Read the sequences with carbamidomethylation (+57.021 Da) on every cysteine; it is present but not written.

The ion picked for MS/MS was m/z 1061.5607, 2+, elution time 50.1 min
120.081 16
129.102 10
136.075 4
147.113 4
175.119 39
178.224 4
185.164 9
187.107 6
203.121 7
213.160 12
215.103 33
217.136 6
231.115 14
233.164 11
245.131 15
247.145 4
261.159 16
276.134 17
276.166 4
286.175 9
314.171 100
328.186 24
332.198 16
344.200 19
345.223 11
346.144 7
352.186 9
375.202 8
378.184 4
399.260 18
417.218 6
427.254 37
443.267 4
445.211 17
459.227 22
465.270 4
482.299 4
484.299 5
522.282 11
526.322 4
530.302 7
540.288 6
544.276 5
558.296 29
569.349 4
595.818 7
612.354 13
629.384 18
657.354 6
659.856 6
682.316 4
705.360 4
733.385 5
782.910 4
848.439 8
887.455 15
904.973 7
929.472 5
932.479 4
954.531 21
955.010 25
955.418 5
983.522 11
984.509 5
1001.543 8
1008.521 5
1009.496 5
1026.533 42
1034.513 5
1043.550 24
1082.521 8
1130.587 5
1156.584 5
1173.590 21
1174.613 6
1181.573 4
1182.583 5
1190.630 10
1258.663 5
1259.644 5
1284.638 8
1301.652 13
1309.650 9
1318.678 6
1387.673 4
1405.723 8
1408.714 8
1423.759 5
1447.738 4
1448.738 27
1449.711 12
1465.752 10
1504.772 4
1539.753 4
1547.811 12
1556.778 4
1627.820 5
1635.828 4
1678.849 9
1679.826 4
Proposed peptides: {"VDVIMVFQFPSTEQRAVR": "confident"}
Error: +1.3 ppm
Order taken from the database: V1-D2, P10-E13, Q14-R15, A16-V17
Fragment matches:
- 120.08: imm(F)
- 175.12: y1
- 185.16: int. VI-CO
- 187.11: a2
- 203.12: int. MV-CO
- 213.16: int. VI
- 215.10: b2
- 217.14: int. IM-CO
- 231.12: int. MV
- 245.13: int. IM
- 247.15: int. VF
- 276.13: int. FQ
- 286.18: a3
- 314.17: b3
- 328.19: int. DVI
- 344.20: int. VIM
- 345.22: y3
- 375.20: int. VFQ
- 378.18: int. MVF
- 399.26: a4
- 427.25: b4
- 443.27: int. VIMV
- 459.23: int. DVIM
- 484.30: y4-NH3
- 522.28: y9²⁺
- 530.30: a5
- 540.29: b5-H2O
- 558.30: b5
- 595.82: y10²⁺
- 612.35: y5-NH3
- 629.38: y5
- 657.35: b6
- 659.86: y11²⁺
- 733.39: y12²⁺
- 782.91: y13²⁺
- 848.44: y14²⁺
- 904.97: y15²⁺
- 929.47: y8-NH3
- 932.48: b8
- 954.53: y16²⁺
- 1026.53: y9-NH3
- 1043.55: y9
- 1173.59: y10-NH3
- 1190.63: y10
- 1301.65: y11-NH3
- 1318.68: y11
- 1447.74: y12-H2O
- 1448.74: y12-NH3
- 1465.75: y12
- 1547.81: y13-NH3
- 1678.85: y14-NH3

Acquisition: Sample details: run type: standard. The fragmentation method was HCD. Material: synthetic peptides.